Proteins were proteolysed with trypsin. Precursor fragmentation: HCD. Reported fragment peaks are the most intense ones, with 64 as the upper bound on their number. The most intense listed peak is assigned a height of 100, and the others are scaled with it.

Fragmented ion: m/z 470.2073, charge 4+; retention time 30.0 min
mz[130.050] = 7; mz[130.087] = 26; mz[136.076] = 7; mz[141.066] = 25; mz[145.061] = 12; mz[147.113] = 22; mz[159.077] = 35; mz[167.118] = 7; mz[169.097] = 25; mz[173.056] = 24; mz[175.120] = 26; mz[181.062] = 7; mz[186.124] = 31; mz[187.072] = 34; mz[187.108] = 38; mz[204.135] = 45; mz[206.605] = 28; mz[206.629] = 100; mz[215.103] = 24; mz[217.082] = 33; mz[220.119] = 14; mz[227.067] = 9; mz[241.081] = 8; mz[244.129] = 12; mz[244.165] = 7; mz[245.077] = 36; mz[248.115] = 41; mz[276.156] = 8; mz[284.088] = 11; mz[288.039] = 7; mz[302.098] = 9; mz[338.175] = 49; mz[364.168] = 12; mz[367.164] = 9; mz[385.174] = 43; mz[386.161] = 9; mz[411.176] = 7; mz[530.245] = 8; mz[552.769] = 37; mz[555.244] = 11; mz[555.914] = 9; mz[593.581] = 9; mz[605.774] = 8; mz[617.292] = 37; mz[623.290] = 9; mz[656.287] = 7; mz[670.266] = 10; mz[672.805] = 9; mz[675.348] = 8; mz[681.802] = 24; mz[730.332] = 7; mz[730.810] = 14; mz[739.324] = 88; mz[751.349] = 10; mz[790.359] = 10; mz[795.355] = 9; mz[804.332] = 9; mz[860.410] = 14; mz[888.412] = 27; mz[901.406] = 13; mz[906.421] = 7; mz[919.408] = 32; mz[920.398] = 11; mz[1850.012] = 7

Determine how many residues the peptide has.
Number of residues: 17.

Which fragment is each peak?
y1 +K at 147.113, y2 +G at 204.135, y6 at 675.348, y6 2+ at 338.175, y7 +D at 790.359, y8 +E at 919.408, y10 2+ +GK at 552.769, y11 2+ +E at 617.292, y12 2+ +E at 681.802, y13 2+ +D at 739.324, y15 3+ +GE at 555.244, y16 3+ +D at 593.581, b2 +VD at 215.103, y1-NH3 at 130.087, y2-H2O at 186.124, y8-H2O at 901.406, y12-H2O 2+ at 672.805, y13-H2O 2+ at 730.332, y13-NH3 2+ at 730.810, a2 at 187.108, a3 at 244.129, internal-DGE-H2O at 284.088, internal-DGE at 302.098

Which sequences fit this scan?
VDGEDEEGKEDGREEGK
Est. probability: 99%

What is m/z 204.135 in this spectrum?
The annotation at m/z 204.135 is y2, which stands for the last 2 residues (GK), charge 1+.